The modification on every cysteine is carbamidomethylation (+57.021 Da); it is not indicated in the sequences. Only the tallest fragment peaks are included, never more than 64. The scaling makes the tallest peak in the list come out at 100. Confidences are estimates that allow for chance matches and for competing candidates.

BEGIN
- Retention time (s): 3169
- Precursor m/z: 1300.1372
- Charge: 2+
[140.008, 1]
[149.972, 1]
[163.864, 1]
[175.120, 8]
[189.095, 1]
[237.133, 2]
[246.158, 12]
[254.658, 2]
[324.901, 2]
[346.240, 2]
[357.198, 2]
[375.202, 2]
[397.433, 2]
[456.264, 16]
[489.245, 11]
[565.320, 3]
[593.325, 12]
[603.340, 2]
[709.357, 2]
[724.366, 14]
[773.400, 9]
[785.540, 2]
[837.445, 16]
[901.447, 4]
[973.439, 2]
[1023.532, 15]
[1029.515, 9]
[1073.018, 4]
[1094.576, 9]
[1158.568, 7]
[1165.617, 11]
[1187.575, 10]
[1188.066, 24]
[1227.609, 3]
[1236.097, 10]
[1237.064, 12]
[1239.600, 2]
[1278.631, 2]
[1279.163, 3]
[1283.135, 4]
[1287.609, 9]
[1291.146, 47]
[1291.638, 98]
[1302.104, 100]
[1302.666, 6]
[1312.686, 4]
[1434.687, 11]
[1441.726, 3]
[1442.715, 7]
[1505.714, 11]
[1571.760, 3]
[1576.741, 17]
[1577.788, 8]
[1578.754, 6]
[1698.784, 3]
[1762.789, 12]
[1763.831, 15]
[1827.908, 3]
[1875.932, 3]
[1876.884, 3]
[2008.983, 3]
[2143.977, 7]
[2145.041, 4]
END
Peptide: KPMVHMLWAAFEEQQGNINEAR - 99%
Modified residues: none
Molecular formula: C114H175N33O33S2
Organism: Homo sapiens
Neutral mass: 2598.260 Da
Residues whose order the peaks leave open: G16-I18
Identified fragments: {"y(1)": 175.120, "y(2)": 246.158, "y(3)": 375.202, "y(4)": 489.245, "y(7)": 773.400, "y(8)": 901.447, "y(9)": 1029.515, "y(10)": 1158.568, "y(11)": 1287.609, "y(12)": 1434.687, "y(13)": 1505.714, "y(14)": 1576.741, "y(15)": 1762.789, "y(16)": 1875.932, "y(18)": 2143.977, "y(20)++": 1187.575, "y(21)++": 1236.097, "b(3)": 357.198, "b(4)": 456.264, "b(5)": 593.325, "b(6)": 724.366, "b(7)": 837.445, "b(8)": 1023.532, "b(9)": 1094.576, "b(10)": 1165.617, "b(11)": 1312.686, "b(12)": 1441.726, "b(14)": 1698.784, "prec-H2O++": 1291.146, "prec-NH3++": 1291.638, "int. PMVHML": 709.357}

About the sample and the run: This one is from Homo sapiens. Protease: trypsin. Method used for fragmentation: HCD.